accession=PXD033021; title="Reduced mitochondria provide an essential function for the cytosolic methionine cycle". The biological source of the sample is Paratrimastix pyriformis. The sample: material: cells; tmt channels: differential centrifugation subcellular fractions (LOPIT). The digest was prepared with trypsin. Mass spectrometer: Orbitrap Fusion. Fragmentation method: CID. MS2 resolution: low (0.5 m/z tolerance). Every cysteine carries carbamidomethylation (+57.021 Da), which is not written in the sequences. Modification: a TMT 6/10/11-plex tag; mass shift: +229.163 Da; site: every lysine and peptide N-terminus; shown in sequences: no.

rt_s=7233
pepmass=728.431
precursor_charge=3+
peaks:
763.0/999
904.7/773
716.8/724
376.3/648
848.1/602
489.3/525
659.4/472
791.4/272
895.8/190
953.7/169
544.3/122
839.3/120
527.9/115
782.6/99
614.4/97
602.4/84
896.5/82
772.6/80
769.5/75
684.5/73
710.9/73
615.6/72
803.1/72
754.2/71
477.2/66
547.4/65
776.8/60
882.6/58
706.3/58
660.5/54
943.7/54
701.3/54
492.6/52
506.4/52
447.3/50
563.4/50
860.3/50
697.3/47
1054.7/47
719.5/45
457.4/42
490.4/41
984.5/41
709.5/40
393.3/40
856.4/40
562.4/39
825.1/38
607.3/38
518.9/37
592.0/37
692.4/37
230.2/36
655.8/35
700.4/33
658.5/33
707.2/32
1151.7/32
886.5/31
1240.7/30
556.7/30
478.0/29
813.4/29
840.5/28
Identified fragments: y(1) (376.3), b(2) (457.4), y(2) (489.3), y(2) isotope (490.4), b(8)^2+ or y(8)-18^2+ (527.9), b(3) (544.3), y(3) (602.4), y(4) (659.4), y(4) isotope (660.5), b(13)^2+ (763.0), b(5) (769.5), y(5) (772.6), b(14)-18^2+ (782.6), b(14)^2+ (791.4), b(15)-18^2+ or b(15)-17^2+ (839.3), b(15)^2+ (848.1), b(6) (882.6), y(6) (886.5), b(16)-18^2+ (895.8), b(16)^2+ (904.7), y(7) (943.7), b(7) (953.7), b(10) (1240.7)
Putative IDs:
1. NLSPQLATGEGNLGLIK, 99%
Modified residues: only the fixed ones | Calculated monoisotopic mass: 2182.2727 Da | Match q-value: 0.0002 | Organism: Paratrimastix pyriformis | Stretches of unproven order: N1-L2, P4-Q5, T8-E10